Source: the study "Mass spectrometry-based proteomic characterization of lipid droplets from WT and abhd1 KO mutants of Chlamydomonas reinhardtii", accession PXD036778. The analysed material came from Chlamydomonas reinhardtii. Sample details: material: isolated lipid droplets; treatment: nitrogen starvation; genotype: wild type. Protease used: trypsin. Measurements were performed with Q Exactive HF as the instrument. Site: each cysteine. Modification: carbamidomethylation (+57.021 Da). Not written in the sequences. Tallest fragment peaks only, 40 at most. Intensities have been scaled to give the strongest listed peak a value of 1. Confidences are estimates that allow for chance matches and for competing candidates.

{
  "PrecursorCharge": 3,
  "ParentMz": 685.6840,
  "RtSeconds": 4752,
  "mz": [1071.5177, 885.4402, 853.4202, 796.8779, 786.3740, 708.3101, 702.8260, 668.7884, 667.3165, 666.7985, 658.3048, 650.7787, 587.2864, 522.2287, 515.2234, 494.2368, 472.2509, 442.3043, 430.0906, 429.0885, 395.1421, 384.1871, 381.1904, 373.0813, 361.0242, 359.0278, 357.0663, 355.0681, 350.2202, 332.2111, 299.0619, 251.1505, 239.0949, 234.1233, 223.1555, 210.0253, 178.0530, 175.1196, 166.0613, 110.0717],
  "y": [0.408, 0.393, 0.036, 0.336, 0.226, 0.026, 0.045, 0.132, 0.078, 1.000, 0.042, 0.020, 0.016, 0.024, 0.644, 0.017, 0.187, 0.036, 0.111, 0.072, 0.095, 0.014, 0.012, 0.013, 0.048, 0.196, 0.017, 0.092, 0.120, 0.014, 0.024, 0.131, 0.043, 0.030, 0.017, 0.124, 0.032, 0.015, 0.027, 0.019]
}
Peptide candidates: {"LHVLPEASHWVQADAPER": "99%"}
Modified residues: none; Calculated mass: 2054.0334 Da; Explained intensity: 41%; Protein match: AB hydrolase-1 domain-containing protein (CHLRE_12g540550v5, A0A2K3D6X9); Species: Chlamydomonas reinhardtii
Assignments: 1071.5177 (y9), 885.4402 (y8), 796.8779 (y14(2+)), 786.3740 (y7), 472.2509 (y4), 251.1505 (b2), 350.2202 (b3), 658.3048 (y6), 853.4202 (y15(2+)), 708.3101 (int(PEASHW)), 522.2287 (int(PEASH)), 110.0717 (Imm-H), 223.1555 (a2), 587.2864 (y5), 175.1196 (y1), 332.2111 (b3-H2O), 384.1871 (y3-NH3)